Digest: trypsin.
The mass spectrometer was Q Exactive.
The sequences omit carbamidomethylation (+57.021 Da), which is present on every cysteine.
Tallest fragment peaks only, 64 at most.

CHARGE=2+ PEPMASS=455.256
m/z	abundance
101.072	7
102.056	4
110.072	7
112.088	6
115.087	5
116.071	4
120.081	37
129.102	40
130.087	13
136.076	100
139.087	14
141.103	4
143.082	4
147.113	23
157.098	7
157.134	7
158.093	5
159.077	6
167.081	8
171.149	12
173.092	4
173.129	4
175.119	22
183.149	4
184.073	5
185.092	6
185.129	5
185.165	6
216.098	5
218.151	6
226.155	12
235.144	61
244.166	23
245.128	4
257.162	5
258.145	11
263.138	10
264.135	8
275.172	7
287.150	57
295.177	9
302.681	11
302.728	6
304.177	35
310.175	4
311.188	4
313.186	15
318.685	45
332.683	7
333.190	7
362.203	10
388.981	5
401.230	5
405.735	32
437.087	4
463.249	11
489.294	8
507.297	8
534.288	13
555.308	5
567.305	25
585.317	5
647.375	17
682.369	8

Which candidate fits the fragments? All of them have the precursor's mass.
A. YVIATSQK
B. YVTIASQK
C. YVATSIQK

Candidate A: YVIATSQK.

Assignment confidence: 99%
Ions assigned: 147.11 is y1, 275.17 is y2, 362.20 is y3, 463.25 is y4, 534.29 is y5, 647.38 is y6, 263.14 is b2, 129.10 is y1-H2O, 130.09 is y1-NH3, 257.16 is y2-H2O, 258.15 is y2-NH3, 245.13 is b2-H2O, 235.14 is a2, 101.07 is Q immonium, 136.08 is Y immonium